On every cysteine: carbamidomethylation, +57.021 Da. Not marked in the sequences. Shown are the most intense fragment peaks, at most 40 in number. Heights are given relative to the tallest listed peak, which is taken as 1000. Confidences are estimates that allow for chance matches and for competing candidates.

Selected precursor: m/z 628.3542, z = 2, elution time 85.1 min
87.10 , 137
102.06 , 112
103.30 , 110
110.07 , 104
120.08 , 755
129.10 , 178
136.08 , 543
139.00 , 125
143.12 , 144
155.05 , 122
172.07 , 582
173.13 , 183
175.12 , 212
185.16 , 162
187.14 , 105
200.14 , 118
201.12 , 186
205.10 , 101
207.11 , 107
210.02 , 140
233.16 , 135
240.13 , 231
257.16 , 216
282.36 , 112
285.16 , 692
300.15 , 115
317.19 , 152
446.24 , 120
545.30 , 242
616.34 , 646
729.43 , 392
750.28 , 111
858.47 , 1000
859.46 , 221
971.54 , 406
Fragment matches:
102.06  immonium E
155.05  b2-NH3+
172.07  b2+
175.12  y1+
257.16  a3+
285.16  b3+
317.19  y3+
446.24  y4+
545.30  y5+
616.34  y6+
729.43  y7+
858.47  y8+
971.54  y9+
Peptide call: GNLLELAVEAAR
Assignment confidence: near certain
Formula: C54H94N16O18
Error: +0.5 ppm
Intensity explained: 54%
Bond coverage: 9 of 11
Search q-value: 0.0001
Precursor neutral mass: 1254.694 Da
Order not shown by the fragments: G1-N2

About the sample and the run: Sample details: organism: human gut metagenome; material: feces; clinical group: healthy; extract: protein fraction from sequential DNA/RNA/protein extraction, in-gel tryptic digest. Proteins were digested with trypsin. Analysis was carried out on Q Exactive HF.